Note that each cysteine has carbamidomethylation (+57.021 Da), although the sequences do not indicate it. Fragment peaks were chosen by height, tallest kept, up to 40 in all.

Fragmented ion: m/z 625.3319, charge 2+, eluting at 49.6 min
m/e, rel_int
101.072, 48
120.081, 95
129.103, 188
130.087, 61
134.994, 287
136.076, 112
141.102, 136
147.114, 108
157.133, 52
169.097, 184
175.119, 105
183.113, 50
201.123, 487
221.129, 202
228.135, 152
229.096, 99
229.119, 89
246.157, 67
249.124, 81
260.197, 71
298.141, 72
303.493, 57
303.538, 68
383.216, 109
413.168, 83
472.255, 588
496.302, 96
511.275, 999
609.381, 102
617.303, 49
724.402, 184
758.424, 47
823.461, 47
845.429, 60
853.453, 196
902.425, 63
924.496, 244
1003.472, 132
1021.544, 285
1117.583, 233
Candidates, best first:
1) DLPAEDLLHAR [99%]
PTMs: none
Theoretical neutral mass: 1248.6463 Da
Explained intensity: 54%
Bond coverage: 9 of 10
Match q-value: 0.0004
Protein: NADPH-dependent FMN reductase (ssuE, A0ABT6TD39)
Measured neutral mass: 1248.649 Da
Labelled peaks: {"141.102": "int(PA-CO)", "169.097": "int(PA)", "175.119": "y1", "201.123": "a2", "229.119": "b2", "246.157": "y2", "298.141": "int(PAE)", "383.216": "y3", "413.168": "int(PAED)", "496.302": "y4", "511.275": "y9^2", "609.381": "y5", "724.402": "y6", "853.453": "y7", "924.496": "y8", "1021.544": "y9"}

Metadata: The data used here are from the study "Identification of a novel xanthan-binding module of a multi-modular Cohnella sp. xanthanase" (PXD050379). Source species: Cohnella sp. The proteins had been digested by trypsin. How were the spectra acquired? On Q Exactive HF, using HCD.